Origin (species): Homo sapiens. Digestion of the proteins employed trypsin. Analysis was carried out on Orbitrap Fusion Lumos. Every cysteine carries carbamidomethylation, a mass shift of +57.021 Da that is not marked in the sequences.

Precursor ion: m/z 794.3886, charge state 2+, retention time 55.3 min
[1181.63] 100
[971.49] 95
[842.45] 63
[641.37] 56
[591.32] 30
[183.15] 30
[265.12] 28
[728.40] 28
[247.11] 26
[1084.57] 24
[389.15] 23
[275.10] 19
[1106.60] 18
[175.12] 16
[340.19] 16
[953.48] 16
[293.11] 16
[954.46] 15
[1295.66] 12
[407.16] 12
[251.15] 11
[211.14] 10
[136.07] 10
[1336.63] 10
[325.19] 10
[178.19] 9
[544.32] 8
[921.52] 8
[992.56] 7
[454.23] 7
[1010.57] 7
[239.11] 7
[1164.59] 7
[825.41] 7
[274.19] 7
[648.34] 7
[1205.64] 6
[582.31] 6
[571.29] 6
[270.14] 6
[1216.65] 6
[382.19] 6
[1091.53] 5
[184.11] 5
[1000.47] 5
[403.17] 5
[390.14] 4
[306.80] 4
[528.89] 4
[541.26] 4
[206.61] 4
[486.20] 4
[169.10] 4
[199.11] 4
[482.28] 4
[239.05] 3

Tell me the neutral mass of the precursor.
1586.763 Da. Working: subtract the proton mass 1.00728 from the m/z, then multiply by 2.

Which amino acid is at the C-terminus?
That is arginine (R).

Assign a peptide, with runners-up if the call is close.
EYNPIENSPGNVVR, almost certain, 99%

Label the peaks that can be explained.
| m/z | ion |
|---|---|
| 136.07 | imm. Y |
| 175.12 | y(1) |
| 183.15 | PI-CO internal |
| 211.14 | PI internal |
| 265.12 | a(2) |
| 274.19 | y(2) |
| 275.10 | b(2)-H2O |
| 293.11 | b(2) |
| 325.19 | NPI internal |
| 340.19 | PIE internal |
| 389.15 | b(3)-H2O |
| 407.16 | b(3) |
| 454.23 | NPIE internal |
| 486.20 | b(4)-H2O |
| 541.26 | PIENS internal |
| 544.32 | y(5) |
| 582.31 | y(11)-H2O²⁺ |
| 591.32 | y(11)²⁺ |
| 641.37 | y(6) |
| 648.34 | y(12)²⁺ |
| 728.40 | y(7) |
| 825.41 | y(8)-NH3 |
| 842.45 | y(8) |
| 953.48 | y(9)-H2O |
| 954.46 | y(9)-NH3 |
| 971.49 | y(9) |
| 1084.57 | y(10) |
| 1164.59 | y(11)-NH3 |
| 1181.63 | y(11) |
| 1295.66 | y(12) |